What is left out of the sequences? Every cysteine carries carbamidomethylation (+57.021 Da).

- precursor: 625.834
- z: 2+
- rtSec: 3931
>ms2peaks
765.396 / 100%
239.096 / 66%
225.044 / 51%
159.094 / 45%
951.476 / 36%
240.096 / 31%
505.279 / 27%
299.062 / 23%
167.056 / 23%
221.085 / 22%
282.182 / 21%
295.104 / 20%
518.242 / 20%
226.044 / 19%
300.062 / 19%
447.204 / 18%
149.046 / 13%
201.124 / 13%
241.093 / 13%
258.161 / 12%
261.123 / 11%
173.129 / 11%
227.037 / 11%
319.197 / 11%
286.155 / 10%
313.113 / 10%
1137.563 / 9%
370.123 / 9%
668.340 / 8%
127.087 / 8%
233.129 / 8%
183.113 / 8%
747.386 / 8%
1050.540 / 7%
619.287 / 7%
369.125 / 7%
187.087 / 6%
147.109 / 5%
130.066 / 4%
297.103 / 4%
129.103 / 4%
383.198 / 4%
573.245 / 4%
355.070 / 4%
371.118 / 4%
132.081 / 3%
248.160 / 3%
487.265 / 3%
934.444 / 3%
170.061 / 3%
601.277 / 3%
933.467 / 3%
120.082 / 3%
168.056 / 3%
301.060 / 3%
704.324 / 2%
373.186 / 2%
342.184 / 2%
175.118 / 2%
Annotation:
| m/z | ion |
|---|---|
| 248.160 | y2 |
| 319.197 | y3 |
| 505.279 | y4 |
| 668.340 | y5 |
| 765.396 | y6 |
| 383.198 | y6++ |
| 951.476 | y7 |
| 1050.540 | y8 |
| 1137.563 | y9 |
| 201.124 | b2 |
| 129.103 | y1-H2O |
| 487.265 | y4-H2O |
| 747.386 | y6-H2O |
| 933.467 | y7-H2O |
| 934.444 | y7-NH3 |
| 183.113 | b2-H2O |
| 282.182 | b3-H2O |
| 173.129 | a2 |
| 373.186 | int. SVW |
| 447.204 | int. WPY |
| 518.242 | int. PYWA |
| 619.287 | int. PYWAT |
| 159.094 | imm. W |
Call: LSVWPYWATK (very high, 99%)
Modified residues: none; Bonds covered: 8 of 9; Observed mass: 1249.653 Da; Stretches of unproven order: T9-K10

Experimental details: The material is from Brucella abortus. Conditions of this sample: strain: 104-M; material: cells. Digested with trypsin. Instrument = Q Exactive.